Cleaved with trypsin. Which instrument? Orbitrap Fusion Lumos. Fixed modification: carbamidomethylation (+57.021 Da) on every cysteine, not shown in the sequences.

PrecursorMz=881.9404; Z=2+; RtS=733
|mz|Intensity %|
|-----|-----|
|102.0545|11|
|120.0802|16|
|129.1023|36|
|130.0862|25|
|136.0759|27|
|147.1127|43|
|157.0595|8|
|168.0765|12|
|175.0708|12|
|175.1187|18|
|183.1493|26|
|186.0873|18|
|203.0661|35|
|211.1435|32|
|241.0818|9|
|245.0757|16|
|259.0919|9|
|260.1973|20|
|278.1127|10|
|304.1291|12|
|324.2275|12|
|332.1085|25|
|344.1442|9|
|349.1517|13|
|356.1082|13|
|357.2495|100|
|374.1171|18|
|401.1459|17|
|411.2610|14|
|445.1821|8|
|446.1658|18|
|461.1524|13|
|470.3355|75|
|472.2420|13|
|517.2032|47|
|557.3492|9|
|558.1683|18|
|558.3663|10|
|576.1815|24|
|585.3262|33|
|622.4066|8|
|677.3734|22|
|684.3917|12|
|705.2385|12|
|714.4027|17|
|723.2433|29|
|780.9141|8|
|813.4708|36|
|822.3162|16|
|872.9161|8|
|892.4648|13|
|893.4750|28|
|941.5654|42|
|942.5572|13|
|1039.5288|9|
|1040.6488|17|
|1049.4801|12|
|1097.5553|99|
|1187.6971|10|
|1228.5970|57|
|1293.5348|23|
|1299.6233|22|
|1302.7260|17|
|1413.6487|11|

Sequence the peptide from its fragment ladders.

For precursor m/z 881.9404 and charge 2+: neutral mass 1761.866 Da.

y series read C-terminus first; origin at water plus a proton (19.018):
y1 147.1127: +128.0949 = K
y2 260.1973: +113.0846 = L/I
y3 357.2495: +97.0522 = P
y4 470.3355: +113.0860 = L/I
y6 714.4027: +244.0672 = a gap, perhaps D + E
y7 813.4708: +99.0681 = V
y8 941.5654: +128.0946 = K
y9 1040.6488: +99.0834 = V
y11 1302.7260: +262.0772 = a gap, perhaps D + F, or D + M(+15.99), or M + M
From the final y ion to the full peptide (MH+): 460.15 = a gap, not read here

b series, read from the N-terminus, starting from a proton (1.007):
b2 203.0661: +202.0588 = a gap, perhaps A + M, or D + S
b3 332.1085: +129.0424 = E
b4 461.1524: +129.0439 = E
b5 576.1815: +115.0291 = D
b6 723.2433: +147.0618 = F
b7 822.3162: +99.0729 = V
b9 1049.4801: +227.1639 = a gap, perhaps K + V
b11 1293.5348: +244.0547 = a gap, perhaps D + E

These singly charged ions give only part of the sequence: <202.0588>EEDFVKV<244.0547>LPLK. I and L are not distinguished.

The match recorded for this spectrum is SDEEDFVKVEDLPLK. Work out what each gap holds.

SD weighs 202.059, for the gap of 202.0588.
ED weighs 244.070, for the gap of 244.0547.
Total: 1761.867 Da calculated, 1761.866 Da from the precursor.

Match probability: 99%
Fragment annotation: 102.05 imm(E), 120.08 imm(F), 129.10 y1-H2O, 130.09 y1-NH3, 147.11 y1, 175.07 a2, 183.15 int LP-CO, 203.07 b2, 211.14 int LP, 241.08 int EE-H2O, 245.08 int DE, 259.09 int EE, 260.20 y2, 324.23 int LPL, 332.11 b3, 344.14 int VED, 356.11 int DEE-H2O, 357.25 y3, 374.12 int DEE, 461.15 b4, 470.34 y4, 472.24 int KVED, 558.17 b5-H2O, 576.18 b5, 705.24 b6-H2O, 714.40 y6, 723.24 b6, 780.91 y13++, 813.47 y7, 822.32 b7, 941.57 y8, 1040.65 y9, 1049.48 b9, 1187.70 y10, 1293.53 b11, 1302.73 y11